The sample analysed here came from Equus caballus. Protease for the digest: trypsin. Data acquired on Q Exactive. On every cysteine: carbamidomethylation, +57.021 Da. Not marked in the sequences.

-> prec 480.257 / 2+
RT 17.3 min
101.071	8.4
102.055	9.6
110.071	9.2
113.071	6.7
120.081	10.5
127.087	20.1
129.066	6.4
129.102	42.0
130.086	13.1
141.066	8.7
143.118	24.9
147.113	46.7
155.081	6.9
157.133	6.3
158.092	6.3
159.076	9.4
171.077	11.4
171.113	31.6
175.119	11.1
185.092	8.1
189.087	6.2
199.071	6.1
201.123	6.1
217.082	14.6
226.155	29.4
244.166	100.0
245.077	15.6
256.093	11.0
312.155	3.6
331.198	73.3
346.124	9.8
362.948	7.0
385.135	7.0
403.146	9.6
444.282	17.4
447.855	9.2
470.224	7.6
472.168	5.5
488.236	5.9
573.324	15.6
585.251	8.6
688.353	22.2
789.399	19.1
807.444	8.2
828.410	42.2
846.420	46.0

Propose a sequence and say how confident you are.
  LGTDEISPK (99%)

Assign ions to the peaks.
244.166 → y2
331.198 → y3
147.113 → y1
846.420 → y8
828.410 → y8-H2O
129.102 → y1-H2O
171.113 → b2
226.155 → y2-H2O
143.118 → a2
688.353 → y6
789.399 → y7
444.282 → y4
573.324 → y5
245.077 → int. DE
217.082 → int. TD
130.086 → y1-NH3
346.124 → int. TDE
102.055 → imm E
403.146 → int. GTDE
159.076 → int. GT
141.066 → int. GT-H2O
185.092 → int. SP
189.087 → int. TD-CO
201.123 → int. IS
199.071 → int. TD-H2O

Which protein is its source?
Unconventional myosin-Ic (MYO1C, A0A9L0RPC6), residues 927 to 935.

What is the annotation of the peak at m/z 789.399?
The annotation at m/z 789.399 is y7, which stands for the last 7 residues (TDEISPK), charge 1+.

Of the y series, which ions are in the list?
y1, y2, y3, y4, y5, y6, y7 and y8.